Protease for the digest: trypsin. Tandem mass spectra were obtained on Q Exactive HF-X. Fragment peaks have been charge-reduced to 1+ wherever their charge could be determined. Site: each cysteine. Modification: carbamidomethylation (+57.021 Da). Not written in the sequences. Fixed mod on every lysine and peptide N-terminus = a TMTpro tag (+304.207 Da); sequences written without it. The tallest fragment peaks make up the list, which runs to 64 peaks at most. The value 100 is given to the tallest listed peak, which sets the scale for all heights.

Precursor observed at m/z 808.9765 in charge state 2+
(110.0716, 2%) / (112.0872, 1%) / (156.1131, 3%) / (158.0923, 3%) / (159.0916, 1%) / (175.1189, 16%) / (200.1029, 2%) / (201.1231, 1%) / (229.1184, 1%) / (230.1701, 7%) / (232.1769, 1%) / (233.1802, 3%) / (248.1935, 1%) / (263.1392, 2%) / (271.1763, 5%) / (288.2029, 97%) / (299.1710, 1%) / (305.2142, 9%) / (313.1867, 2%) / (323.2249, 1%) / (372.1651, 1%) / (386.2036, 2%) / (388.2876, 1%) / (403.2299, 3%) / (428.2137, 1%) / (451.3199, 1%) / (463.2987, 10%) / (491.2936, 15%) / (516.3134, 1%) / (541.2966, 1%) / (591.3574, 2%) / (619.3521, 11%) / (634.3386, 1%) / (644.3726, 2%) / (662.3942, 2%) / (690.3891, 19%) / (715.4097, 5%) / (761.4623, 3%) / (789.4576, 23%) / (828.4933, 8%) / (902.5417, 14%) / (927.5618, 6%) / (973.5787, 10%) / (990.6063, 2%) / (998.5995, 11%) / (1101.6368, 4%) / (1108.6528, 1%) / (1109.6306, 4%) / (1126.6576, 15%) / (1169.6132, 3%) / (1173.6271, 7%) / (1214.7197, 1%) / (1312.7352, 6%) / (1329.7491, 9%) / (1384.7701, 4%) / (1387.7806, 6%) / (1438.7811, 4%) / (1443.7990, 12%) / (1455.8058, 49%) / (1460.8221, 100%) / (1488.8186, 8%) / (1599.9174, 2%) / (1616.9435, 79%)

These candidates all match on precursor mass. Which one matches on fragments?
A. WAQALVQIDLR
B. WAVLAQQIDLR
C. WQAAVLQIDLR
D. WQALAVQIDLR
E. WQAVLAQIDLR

E, peptide WQAVLAQIDLR.

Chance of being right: 99%
Peak assignments:
  112.0872 immonium R-NH3
  158.0923 y1-NH3
  159.0916 immonium W
  175.1189 y1
  200.1029 int(QA)
  201.1231 int(ID-CO)
  229.1184 int(ID)
  271.1763 y2-NH3
  288.2029 y2
  299.1710 int(QAV)
  305.2142 intact tag
  313.1867 int(LAQ)
  386.2036 y3-NH3
  403.2299 y3
  428.2137 int(AQID)
  463.2987 a1
  491.2936 b1
  516.3134 y4
  591.3574 a2
  619.3521 b2
  644.3726 y5
  662.3942 a3
  690.3891 b3
  715.4097 y6
  761.4623 a4
  789.4576 b4
  828.4933 y7
  902.5417 b5
  927.5618 y8
  973.5787 b6
  998.5995 y9
  1101.6368 b7
  1108.6528 y10-H2O
  1109.6306 y10-NH3
  1126.6576 y10
  1214.7197 b8
  1329.7491 b9
  1616.9435 parent